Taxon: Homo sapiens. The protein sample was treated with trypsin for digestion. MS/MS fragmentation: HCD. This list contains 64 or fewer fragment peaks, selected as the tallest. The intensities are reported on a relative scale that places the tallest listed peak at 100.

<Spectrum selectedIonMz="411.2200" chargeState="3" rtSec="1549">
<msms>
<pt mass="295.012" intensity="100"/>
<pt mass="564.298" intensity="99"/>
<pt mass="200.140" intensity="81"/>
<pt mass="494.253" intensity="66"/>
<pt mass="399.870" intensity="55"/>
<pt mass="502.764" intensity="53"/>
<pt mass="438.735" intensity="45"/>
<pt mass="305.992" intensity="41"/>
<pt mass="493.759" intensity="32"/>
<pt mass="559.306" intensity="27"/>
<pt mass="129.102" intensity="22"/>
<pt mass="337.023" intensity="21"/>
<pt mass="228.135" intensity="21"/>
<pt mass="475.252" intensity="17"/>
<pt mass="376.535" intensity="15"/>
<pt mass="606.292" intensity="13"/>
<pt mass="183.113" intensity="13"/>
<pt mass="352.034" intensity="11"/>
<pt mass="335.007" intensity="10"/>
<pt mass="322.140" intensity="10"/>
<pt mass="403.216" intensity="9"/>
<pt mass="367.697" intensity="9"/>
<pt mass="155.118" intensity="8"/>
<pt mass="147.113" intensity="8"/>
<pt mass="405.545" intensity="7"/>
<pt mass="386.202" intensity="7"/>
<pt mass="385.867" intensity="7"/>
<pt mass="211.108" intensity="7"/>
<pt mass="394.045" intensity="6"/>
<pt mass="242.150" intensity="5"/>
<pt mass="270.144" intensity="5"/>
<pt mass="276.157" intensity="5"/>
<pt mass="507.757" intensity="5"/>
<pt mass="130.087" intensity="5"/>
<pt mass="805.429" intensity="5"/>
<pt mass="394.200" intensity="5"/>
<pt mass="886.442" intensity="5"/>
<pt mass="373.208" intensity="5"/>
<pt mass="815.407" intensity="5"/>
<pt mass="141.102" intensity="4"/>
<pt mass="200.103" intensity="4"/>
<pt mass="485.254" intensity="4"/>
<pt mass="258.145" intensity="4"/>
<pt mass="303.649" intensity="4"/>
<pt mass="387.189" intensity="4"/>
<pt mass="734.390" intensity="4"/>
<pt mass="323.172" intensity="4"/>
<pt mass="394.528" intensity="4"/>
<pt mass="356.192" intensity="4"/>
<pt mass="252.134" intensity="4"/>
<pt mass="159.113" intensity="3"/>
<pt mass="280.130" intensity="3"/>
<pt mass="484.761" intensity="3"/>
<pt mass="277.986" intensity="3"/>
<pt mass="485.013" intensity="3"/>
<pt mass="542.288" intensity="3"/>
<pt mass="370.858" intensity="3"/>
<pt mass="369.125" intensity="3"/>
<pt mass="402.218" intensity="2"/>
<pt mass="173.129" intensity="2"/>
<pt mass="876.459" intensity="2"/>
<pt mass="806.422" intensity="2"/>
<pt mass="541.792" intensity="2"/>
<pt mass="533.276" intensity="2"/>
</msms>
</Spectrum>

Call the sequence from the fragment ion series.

Since the precursor at m/z 411.2200 has charge 3+, its neutral mass is 1230.638 Da.

Series: y; read from: C-terminus; start: water plus a proton (19.018):
y1 147.113: +128.095 = K
y2 276.157: +129.044 = E
y4 475.252: +199.095 = perhaps A + Q (order unknown)
y5 606.292: +131.040 = M
y6 734.390: +128.098 = K
y7 805.429: +71.039 = A
y8 876.459: +71.030 = A
Last y ion to whole peptide (MH+): 355.19 = an unread stretch

b series, N-terminal residue first, counted from a proton (1.007):
b2 228.135: +227.128 = perhaps A + R, or L/I + N, or Q + V (order unknown)
b3 356.192: +128.057 = Q

Result: {227.128}QAAKM{199.095}EK, incomplete where a mass is shown.

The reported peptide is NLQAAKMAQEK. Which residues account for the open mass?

The gap of 227.128 is NL, calculated 227.127.
The gap of 199.095 is AQ, calculated 199.096.
Calculated mass 1230.639 Da; observed 1230.638 Da.

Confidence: 0.99
Fragment ions: y1-H2O at 129.102, y1-NH3 at 130.087, y1 at 147.113, int QA at 200.103, a2 at 200.140, b2-NH3 at 211.108, b2 at 228.135, int LQ at 242.150, y2-H2O at 258.145, y2 at 276.157, y5++ at 303.649, b3 at 356.192, y6++ at 367.697, y10+++ at 373.208, y3-H2O at 386.202, y3-NH3 at 387.189, int AAKM at 402.218, y7++ at 403.216, parent-NH3+++ at 405.545, y8++ at 438.735, y4 at 475.252, y9-H2O++ at 493.759, y9-NH3++ at 494.253, y9++ at 502.764, y10++ at 559.306, y5 at 606.292, y6 at 734.390, y7 at 805.429, y8 at 876.459